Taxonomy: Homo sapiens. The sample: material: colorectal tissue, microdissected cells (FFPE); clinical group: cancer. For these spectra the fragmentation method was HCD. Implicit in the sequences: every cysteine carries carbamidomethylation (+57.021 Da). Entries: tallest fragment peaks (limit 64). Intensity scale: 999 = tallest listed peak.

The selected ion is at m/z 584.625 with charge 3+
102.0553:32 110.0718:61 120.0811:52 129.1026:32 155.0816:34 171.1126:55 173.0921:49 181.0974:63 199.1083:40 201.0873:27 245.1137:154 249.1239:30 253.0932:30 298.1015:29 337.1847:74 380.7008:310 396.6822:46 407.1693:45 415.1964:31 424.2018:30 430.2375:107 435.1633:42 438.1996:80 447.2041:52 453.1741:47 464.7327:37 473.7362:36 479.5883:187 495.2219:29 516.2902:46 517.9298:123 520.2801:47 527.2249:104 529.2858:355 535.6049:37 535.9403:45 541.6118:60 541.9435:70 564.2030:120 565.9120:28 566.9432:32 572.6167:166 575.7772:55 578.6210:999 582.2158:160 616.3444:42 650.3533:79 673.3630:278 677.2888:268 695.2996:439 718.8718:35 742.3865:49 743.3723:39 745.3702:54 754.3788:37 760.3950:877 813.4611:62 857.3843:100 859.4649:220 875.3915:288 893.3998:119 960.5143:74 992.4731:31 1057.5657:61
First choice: EADHEIPTVSGSRKPE
Match probability: 99%
Alternative assignments: none
Molecular formula: C73H118N22O28 | Explained intensity: 86% | Backbone bonds with an ion: 12 of 15 | From protein: Sodium- and chloride-dependent neutral and basic amino acid transporter B(0+) (SLC6A14, Q9UN76) | Taxon: Homo sapiens | Observed mass: 1750.853 Da
Marked peaks: 578.6210 is precursor-H2O³⁺; 760.3950 is y7; 695.2996 is b6; 529.2858 is y10²⁺; 380.7008 is y7²⁺; 875.3915 is b8-H2O; 673.3630 is y6; 677.2888 is b6-H2O; 859.4649 is y8; 479.5883 is y13³⁺; 582.2158 is b5; 245.1137 is y2; 517.9298 is y14³⁺; 564.2030 is b5-H2O; 893.3998 is b8; 430.2375 is y8²⁺; 438.1996 is b8-H2O²⁺; 650.3533 is y12²⁺; 960.5143 is y9; 337.1847 is y6²⁺; 541.9435 is y15³⁺ isotope; 181.0974 is int PT-H2O; 110.0718 is Imm-H; 1057.5657 is y10; 541.6118 is y15³⁺; 171.1126 is int PT-CO; 745.3702 is b14-H2O²⁺; 447.2041 is b8²⁺; 173.0921 is a2; 742.3865 is y7-H2O; 453.1741 is b4; 520.2801 is y10-H2O²⁺; 396.6822 is b7²⁺; 435.1633 is b4-H2O; 616.3444 is y5; 199.1083 is int PT; 743.3723 is y7-NH3; 754.3788 is b14²⁺; 102.0553 is a1; 992.4731 is b9; 253.0932 is int DH; 298.1015 is b3-H2O; 495.2219 is int DHEI; 201.0873 is b2